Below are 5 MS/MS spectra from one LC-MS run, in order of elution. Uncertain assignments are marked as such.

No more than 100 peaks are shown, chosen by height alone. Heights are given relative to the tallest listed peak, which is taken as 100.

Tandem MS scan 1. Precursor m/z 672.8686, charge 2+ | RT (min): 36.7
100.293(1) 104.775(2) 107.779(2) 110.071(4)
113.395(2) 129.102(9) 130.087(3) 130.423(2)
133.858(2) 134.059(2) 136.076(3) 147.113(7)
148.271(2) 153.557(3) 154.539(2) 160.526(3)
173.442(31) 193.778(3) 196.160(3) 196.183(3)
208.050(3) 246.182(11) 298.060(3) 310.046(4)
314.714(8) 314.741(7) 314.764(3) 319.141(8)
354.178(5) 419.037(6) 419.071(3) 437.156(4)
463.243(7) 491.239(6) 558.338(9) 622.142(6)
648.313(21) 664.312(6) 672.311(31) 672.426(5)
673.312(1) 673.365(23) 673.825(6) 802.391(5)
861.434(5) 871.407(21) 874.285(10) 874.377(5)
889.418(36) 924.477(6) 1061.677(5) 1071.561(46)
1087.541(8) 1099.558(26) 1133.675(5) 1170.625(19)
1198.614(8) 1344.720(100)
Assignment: RTFNEPGSPIVK
Confidence: 90%
Formula: C60H97N17O18
Monoisotopic mass: 1343.7197 Da
Precursor mass error: +2.2 ppm
Source protein: PH-interacting protein (PHIP, Q8WWQ0)
Annotated peaks: 147.113 = y1+, 246.182 = y2+, 648.313 = b5+, 802.391 = b7+, 889.418 = b8+, 1099.558 = b10+, 1198.614 = b11+, 129.102 = y1-H2O+, 130.087 = y1-NH3+, 1170.625 = y11-H2O+, 871.407 = b8-H2O+, 1071.561 = a10+

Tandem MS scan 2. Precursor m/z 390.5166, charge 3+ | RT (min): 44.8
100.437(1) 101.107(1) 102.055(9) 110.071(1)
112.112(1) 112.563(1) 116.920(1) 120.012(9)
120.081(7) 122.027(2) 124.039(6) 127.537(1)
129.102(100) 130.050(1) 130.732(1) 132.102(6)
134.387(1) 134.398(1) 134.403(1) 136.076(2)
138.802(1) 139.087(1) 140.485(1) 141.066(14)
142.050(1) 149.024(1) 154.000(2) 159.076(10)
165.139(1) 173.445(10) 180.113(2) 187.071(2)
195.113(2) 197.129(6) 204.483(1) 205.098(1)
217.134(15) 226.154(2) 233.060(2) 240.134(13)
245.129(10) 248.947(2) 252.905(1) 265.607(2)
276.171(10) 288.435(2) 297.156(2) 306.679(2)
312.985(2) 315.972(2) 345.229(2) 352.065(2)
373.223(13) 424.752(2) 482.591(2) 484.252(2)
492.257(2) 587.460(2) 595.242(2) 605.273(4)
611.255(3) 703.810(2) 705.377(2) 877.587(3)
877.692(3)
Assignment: no peptide assigned

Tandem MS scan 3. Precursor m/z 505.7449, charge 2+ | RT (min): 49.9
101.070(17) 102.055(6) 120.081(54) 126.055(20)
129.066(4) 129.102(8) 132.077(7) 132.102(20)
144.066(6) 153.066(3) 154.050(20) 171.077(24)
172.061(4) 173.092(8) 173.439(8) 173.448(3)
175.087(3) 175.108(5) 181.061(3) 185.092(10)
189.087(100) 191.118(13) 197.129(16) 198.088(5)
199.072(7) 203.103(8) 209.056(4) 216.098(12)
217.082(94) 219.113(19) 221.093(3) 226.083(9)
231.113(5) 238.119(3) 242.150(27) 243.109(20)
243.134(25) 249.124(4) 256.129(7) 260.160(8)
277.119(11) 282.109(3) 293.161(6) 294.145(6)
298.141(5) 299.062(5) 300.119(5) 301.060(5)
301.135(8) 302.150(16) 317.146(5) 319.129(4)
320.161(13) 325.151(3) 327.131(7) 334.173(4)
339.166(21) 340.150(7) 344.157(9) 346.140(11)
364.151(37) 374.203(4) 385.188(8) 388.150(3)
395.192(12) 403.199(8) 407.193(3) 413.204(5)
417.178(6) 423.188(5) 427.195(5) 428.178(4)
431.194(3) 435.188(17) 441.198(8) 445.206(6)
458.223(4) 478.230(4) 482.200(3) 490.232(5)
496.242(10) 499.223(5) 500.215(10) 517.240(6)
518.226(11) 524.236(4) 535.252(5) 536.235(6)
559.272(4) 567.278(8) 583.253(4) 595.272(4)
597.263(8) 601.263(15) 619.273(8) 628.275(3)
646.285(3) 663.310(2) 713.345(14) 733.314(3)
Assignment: SEFATTNQI
Confidence: 99%
Formula: C43H67N11O17
Monoisotopic mass: 1009.4716 Da
Precursor mass error: +3.6 ppm
Source protein: COMM domain-containing protein 7 (COMMD7, Q86VX2)
Annotated peaks: 132.102 = y1+, 260.160 = y2+, 374.203 = y3+, 217.082 = b2+, 364.151 = b3+, 435.188 = b4+, 536.235 = b5+, 242.150 = y2-H2O+, 243.134 = y2-NH3+, 458.223 = y4-NH3+, 559.272 = y5-NH3+, 199.072 = b2-H2O+, 346.140 = b3-H2O+, 417.178 = b4-H2O+, 518.226 = b5-H2O+, 619.273 = b6-H2O+, 733.314 = b7-H2O+, 189.087 = a2+, 407.193 = a4+, 302.150 = internal FAT-H2O, 317.146 = internal TTN, 320.161 = internal FAT, 344.157 = internal TNQ, 445.206 = internal TTNQ, 101.070 = immonium Q, 102.055 = immonium E, 120.081 = immonium F

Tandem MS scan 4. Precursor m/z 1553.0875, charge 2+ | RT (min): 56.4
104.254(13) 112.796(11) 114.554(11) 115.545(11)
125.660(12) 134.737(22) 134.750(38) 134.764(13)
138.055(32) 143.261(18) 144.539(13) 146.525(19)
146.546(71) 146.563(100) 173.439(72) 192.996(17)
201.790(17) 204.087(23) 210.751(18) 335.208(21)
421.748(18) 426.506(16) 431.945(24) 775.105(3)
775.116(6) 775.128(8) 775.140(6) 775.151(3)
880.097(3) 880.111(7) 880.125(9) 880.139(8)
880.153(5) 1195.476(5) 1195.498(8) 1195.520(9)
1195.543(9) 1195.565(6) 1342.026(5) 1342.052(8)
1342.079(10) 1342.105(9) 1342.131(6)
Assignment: unidentified

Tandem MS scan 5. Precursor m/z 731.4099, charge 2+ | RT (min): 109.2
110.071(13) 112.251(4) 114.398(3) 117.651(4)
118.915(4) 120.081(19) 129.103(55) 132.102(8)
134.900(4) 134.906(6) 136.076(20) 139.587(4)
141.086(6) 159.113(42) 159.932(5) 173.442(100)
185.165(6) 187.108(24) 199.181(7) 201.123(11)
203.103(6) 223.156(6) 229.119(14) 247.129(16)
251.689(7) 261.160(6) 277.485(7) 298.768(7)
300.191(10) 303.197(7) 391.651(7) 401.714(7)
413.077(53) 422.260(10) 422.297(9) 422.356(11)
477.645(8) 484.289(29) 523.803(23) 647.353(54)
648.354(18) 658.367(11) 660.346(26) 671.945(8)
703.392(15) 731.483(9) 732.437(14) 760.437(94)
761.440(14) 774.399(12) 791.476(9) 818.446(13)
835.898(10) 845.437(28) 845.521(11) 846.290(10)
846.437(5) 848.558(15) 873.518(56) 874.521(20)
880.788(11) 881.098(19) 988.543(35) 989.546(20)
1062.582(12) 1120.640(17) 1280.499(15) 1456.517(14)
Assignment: none found

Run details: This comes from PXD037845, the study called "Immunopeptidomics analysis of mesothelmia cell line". Species: Homo sapiens. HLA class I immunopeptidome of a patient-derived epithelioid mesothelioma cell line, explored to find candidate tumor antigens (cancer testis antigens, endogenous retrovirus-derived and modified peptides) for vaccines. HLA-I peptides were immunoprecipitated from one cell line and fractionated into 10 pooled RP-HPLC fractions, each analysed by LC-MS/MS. Note that the peptides were measured with no protease digestion. The measurements were made on Orbitrap Fusion.